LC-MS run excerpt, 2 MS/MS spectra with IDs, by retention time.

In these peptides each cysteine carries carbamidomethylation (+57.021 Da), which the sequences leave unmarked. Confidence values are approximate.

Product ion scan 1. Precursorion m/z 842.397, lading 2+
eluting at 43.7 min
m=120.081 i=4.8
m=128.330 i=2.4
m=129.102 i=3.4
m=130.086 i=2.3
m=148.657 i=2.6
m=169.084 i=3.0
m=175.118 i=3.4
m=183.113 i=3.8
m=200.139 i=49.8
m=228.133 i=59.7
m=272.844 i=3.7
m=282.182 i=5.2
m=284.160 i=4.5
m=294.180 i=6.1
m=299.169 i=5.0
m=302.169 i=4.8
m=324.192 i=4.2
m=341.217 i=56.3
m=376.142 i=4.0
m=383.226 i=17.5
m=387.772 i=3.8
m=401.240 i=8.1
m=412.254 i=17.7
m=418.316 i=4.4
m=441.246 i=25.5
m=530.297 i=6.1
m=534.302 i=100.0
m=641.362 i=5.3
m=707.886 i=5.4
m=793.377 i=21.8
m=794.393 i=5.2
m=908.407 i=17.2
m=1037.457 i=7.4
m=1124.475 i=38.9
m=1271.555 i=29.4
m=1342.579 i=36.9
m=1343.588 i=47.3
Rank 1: NLIAFSEDGSDPYVR as its M+1 isotope (probable)
Fragment matches:
m=120.081 i=4.8 [F immonium]
m=128.330 i=2.4 [n/a]
m=129.102 i=3.4 [n/a]
m=130.086 i=2.3 [n/a]
m=148.657 i=2.6 [n/a]
m=169.084 i=3.0 [n/a]
m=175.118 i=3.4 [y1+]
m=183.113 i=3.8 [n/a]
m=200.139 i=49.8 [a2+]
m=228.133 i=59.7 [b2+]
m=272.844 i=3.7 [n/a]
m=282.182 i=5.2 [n/a]
m=284.160 i=4.5 [n/a]
m=294.180 i=6.1 [n/a]
m=299.169 i=5.0 [n/a]
m=302.169 i=4.8 [n/a]
m=324.192 i=4.2 [b3-NH3+]
m=341.217 i=56.3 [b3+]
m=376.142 i=4.0 [n/a]
m=383.226 i=17.5 [n/a]
m=387.772 i=3.8 [n/a]
m=401.240 i=8.1 [n/a]
m=412.254 i=17.7 [b4+]
m=418.316 i=4.4 [n/a]
m=441.246 i=25.5 [n/a]
m=530.297 i=6.1 [n/a]
m=534.302 i=100.0 [y4+]
m=641.362 i=5.3 [n/a]
m=707.886 i=5.4 [n/a]
m=793.377 i=21.8 [y7+]
m=794.393 i=5.2 [n/a]
m=908.407 i=17.2 [y8+]
m=1037.457 i=7.4 [y9+]
m=1124.475 i=38.9 [y10+]
m=1271.555 i=29.4 [y11+]
m=1342.579 i=36.9 [y12+]
m=1343.588 i=47.3 [y12+ 13C]

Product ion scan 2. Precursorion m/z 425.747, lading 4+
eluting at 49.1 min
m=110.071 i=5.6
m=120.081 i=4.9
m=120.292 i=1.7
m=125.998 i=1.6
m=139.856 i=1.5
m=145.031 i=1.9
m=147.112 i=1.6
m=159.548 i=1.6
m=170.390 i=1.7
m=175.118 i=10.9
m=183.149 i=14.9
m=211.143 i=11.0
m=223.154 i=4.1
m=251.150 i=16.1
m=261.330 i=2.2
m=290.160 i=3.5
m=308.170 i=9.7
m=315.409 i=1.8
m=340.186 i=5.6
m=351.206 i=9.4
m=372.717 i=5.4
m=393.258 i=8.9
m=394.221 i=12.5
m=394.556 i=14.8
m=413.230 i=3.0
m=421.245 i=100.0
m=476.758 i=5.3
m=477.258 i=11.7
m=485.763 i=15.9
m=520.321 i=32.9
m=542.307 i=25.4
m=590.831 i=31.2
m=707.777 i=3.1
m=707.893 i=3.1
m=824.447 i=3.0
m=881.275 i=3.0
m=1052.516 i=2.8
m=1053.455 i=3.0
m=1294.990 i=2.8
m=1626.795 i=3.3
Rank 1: HLGLVPLEPGGWLRR (confident)
Fragment matches:
m=110.071 i=5.6 [H immonium]
m=120.081 i=4.9 [n/a]
m=120.292 i=1.7 [n/a]
m=125.998 i=1.6 [n/a]
m=139.856 i=1.5 [n/a]
m=145.031 i=1.9 [n/a]
m=147.112 i=1.6 [n/a]
m=159.548 i=1.6 [n/a]
m=170.390 i=1.7 [n/a]
m=175.118 i=10.9 [y1+]
m=183.149 i=14.9 [internal-PL-CO]
m=211.143 i=11.0 [internal-PL]
m=223.154 i=4.1 [a2+]
m=251.150 i=16.1 [b2+]
m=261.330 i=2.2 [n/a]
m=290.160 i=3.5 [b3-H2O+]
m=308.170 i=9.7 [b3+]
m=315.409 i=1.8 [n/a]
m=340.186 i=5.6 [internal-PLE]
m=351.206 i=9.4 [n/a]
m=372.717 i=5.4 [y6++]
m=393.258 i=8.9 [n/a]
m=394.221 i=12.5 [y10+++]
m=394.556 i=14.8 [y10+++ 13C]
m=413.230 i=3.0 [n/a]
m=421.245 i=100.0 [y7++]
m=476.758 i=5.3 [y8-H2O++]
m=477.258 i=11.7 [y8-NH3++]
m=485.763 i=15.9 [y8++]
m=520.321 i=32.9 [b5+]
m=542.307 i=25.4 [y9++]
m=590.831 i=31.2 [y10++]
m=707.777 i=3.1 [n/a]
m=707.893 i=3.1 [n/a]
m=824.447 i=3.0 [y7-NH3+]
m=881.275 i=3.0 [n/a]
m=1052.516 i=2.8 [n/a]
m=1053.455 i=3.0 [n/a]
m=1294.990 i=2.8 [n/a]
m=1626.795 i=3.3 [n/a]

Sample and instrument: Derived from Homo sapiens. Protein digestion was performed with trypsin. Peptide fragmentation: HCD.